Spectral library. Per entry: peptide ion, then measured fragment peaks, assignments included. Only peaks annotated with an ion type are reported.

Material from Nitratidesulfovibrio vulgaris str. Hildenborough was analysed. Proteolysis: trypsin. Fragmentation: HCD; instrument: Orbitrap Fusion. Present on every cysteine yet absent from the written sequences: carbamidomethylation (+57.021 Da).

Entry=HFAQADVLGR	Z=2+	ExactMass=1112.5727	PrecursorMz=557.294
        m/z (Th)    INTENSITY (%)       assignment
==================================================
         110.072               54            imm H
         120.081               12            imm F
         257.141               47               a2
         285.136               59               b2
         338.163               10            b3-18
         444.295               13               y4
         559.324                8               y5
         630.361               13               y6
         758.421               25               y7
         829.457              100               y8
         976.526               64               y9
How sure: 99%

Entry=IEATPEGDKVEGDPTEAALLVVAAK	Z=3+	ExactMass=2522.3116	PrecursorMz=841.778
        m/z (Th)    INTENSITY (%)       assignment
==================================================
         147.113                9               y1
         215.140               50               a2
         218.150                8               y2
         243.135              100               b2
         314.172               37               b3
         388.257               13               y4
         397.209                9            b4-18
         399.152               14    internal-PEGD
         415.221                8               b4
         527.249                9   internal-PEGDK
         591.860               10            y12^2
         592.364               11          y12^2+i
         600.411               10               y6
         713.495               10               y7
         784.530               14               y8
         855.573               29               y9
         984.612               10              y10
        1055.064               63            y21^2
        1182.710               30              y12
How sure: 99%